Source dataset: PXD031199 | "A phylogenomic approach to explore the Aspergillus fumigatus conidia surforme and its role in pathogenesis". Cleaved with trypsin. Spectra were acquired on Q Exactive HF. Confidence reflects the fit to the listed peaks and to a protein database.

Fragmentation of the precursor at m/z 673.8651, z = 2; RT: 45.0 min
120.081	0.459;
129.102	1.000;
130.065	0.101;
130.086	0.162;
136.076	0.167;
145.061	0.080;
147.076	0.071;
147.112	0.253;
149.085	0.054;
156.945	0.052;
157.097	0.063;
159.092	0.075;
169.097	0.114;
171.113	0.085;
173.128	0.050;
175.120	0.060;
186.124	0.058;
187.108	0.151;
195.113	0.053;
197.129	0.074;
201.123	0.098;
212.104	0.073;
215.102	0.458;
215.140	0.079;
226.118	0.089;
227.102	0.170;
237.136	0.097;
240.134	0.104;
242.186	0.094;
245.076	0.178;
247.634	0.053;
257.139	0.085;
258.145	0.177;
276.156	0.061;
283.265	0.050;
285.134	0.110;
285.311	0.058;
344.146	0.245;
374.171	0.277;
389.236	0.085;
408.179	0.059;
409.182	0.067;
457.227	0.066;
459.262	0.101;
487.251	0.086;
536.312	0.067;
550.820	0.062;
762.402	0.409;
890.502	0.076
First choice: VDELKPEFIEK
Certainty: high, 99%
Modifications: none
Monoisotopic mass: 1345.7129 Da
Intensity explained: 59%
Observed mass: 1345.716 Da
Labelled peaks: 120.081 [immonium F], 129.102 [y1-H2O+], 130.086 [y1-NH3+], 147.112 [y1+], 187.108 [a2+], 215.102 [b2+], 258.145 [y2-H2O+], 276.156 [y2+], 344.146 [b3+], 374.171 [PEF internal], 389.236 [y3+], 457.227 [b4+], 487.251 [PEFI internal], 536.312 [y4+], 762.402 [y6+], 890.502 [y7+]